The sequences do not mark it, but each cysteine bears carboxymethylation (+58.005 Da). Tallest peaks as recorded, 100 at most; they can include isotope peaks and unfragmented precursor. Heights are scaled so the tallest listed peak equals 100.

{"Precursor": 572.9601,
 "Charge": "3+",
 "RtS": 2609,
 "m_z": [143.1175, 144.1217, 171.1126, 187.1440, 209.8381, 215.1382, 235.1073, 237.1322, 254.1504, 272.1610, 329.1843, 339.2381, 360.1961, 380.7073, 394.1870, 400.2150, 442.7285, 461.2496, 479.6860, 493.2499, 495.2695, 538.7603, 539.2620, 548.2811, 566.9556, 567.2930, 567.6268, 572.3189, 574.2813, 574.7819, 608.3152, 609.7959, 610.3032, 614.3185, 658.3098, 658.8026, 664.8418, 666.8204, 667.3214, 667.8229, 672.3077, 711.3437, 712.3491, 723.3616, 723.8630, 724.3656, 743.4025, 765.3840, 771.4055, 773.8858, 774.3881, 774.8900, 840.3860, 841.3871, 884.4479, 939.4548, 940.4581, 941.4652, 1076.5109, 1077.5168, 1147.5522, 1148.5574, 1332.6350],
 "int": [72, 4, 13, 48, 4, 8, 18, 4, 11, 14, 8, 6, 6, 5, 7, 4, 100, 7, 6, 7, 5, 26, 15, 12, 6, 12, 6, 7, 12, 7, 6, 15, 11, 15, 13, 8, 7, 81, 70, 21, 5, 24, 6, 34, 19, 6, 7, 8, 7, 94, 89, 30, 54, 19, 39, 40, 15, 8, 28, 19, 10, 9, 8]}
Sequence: GITINAAHVEYSTANR, probability 99%
Calculated monoisotopic mass: 1715.8591 Da | Mass error: -0.4 ppm | Explained intensity: 78% | Cleavages seen: 12 of 15 | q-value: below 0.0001 | Measured neutral mass: 1715.858 Da | Order taken from the database: G1-I2, A14-R16
Assigned peaks: 360.20 is y3, 461.25 is y4, 548.28 is y5, 711.34 is y6, 840.39 is y7, 939.45 is y8, 1076.51 is y9, 538.76 is y9²⁺, 1147.55 is y10, 609.80 is y11²⁺, 1332.64 is y12, 666.82 is y12²⁺, 723.36 is y13²⁺, 773.89 is y14²⁺, 171.11 is b2, 272.16 is b3, 658.31 is y12-NH3²⁺, 254.15 is b3-H2O, 380.71 is b8-H2O²⁺, 143.12 is a2, 566.96 is prec-H2O³⁺, 187.14 is int(IT-CO), 215.14 is int(IT), 329.18 is int(TIN), 394.19 is int(NAAH), 144.12 is a2+i, 539.26 is y9²⁺+i, 567.29 is prec-H2O³⁺+i, 567.63 is prec-H2O³⁺+2i, 610.30 is y11²⁺+i, 667.32 is y12²⁺+i, 667.82 is y12²⁺+2i, 712.35 is y6+i, 723.86 is y13²⁺+i, 724.37 is y13²⁺+2i, 774.39 is y14²⁺+i, 774.89 is y14²⁺+2i, 841.39 is y7+i, 940.46 is y8+i, 941.47 is y8+2i, 1077.52 is y9+i, 1148.56 is y10+i

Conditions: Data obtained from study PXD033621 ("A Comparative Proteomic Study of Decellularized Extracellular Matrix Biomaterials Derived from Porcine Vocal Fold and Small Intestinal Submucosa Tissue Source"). The sample under study is from Sus scrofa. Recorded for this sample: material: vocal fold; treatment: native (not decellularized). Digested with trypsin. The peptides were measured on Orbitrap Fusion.